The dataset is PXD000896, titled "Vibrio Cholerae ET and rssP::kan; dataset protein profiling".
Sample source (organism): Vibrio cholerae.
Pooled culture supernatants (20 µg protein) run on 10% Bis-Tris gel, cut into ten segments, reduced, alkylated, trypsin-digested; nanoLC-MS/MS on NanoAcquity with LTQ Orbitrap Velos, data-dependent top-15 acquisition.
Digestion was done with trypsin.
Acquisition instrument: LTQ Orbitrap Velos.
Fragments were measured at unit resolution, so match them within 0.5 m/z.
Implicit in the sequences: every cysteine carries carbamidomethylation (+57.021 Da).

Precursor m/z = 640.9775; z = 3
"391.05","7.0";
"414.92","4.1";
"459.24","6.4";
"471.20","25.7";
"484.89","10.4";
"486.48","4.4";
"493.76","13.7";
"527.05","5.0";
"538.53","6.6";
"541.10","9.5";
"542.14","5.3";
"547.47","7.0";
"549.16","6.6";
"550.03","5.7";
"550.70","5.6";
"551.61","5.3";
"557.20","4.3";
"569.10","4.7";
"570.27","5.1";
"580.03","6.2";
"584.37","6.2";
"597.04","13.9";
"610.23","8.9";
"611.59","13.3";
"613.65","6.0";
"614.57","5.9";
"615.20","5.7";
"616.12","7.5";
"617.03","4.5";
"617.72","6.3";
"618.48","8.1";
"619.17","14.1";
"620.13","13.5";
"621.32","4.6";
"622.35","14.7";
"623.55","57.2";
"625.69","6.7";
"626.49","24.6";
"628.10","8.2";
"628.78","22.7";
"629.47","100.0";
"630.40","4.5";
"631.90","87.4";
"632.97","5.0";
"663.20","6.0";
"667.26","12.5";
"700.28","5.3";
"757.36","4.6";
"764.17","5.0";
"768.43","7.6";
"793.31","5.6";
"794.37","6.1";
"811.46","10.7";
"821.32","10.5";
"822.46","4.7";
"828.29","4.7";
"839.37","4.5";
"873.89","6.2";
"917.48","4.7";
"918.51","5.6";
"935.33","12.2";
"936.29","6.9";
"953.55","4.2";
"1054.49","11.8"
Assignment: MRDLALQSANGTNSASER 99%
Modified residues: none; Elemental formula: C75H129N27O30S; Monoisotopic mass: 1919.9119 Da; Precursor error: -0.7 ppm; Share of listed intensity explained: 30%; Backbone bonds with an ion: 7 of 17; From protein: Flagellin A (flaA, P0C6C3); Residues: 92-109; Taxon: Vibrio cholerae; Observed mass: 1919.911 Da; Stretches of unproven order: M1-L6, S8-A9, G11-T12, S14-A15, S16-R18
Ion assignments: y3 = 391.05, b9-18^2+ = 484.89, b9^2+ = 493.76, y11^2+ = 547.47, y5 = 549.16, y12^2+ = 611.59, b12^2+ = 629.47, y6 = 663.20, b6 = 700.28, b7-17 = 811.46, y8 = 821.32, y8 isotope = 822.46, b7 = 828.29, y9 = 935.33, y9 isotope = 936.29